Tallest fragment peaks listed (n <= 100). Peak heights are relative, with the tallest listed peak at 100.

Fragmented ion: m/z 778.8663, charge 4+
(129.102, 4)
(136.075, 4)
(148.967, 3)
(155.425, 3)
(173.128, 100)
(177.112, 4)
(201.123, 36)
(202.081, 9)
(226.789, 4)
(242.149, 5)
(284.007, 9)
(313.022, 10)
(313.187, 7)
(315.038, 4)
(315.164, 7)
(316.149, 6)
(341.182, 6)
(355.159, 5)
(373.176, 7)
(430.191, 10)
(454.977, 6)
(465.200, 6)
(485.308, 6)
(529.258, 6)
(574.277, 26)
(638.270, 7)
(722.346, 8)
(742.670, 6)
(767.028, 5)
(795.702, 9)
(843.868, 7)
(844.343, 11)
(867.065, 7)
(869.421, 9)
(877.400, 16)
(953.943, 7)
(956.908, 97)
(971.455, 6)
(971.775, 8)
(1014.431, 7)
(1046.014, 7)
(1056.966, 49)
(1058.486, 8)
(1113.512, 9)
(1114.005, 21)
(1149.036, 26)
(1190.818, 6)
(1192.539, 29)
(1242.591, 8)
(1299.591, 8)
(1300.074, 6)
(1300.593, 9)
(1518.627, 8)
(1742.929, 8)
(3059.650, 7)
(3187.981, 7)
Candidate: TVNSLN[Deamidated]VSAISIPEHDEADEISDENREK (75%); TVN[Deamidated]SLNVSAISIPEHDEADEISDENREK (15%)
Protein: CD166 antigen (ALCAM, Q13740) | Species: Homo sapiens | Precursor neutral mass: 3111.436 Da
Fragment annotation, taking the likeliest candidate: y(1)-H2O (129.102), a(2) (173.128), b(2) (201.123), int(NS) (202.081), b(3) (315.164), int(SLN[Deamidated]) (316.149), y(7)-H2O^2 (430.191), y(16)^3 (638.270), y(19)^3 (742.670), y(14)^2 (843.868), b(9)-H2O (869.421), y(7) (877.400), y(16)^2 (956.908), y(26)^3 (971.455), y(18)^2 (1056.966), y(19)^2 (1113.512), y(19)^2 isotope (1114.005), y(20)^2 (1149.036), y(21)^2 (1192.539), y(23)^2 (1299.591)

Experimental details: organism=Homo sapiens. Protease for the digest: trypsin. Fragmentation = HCD.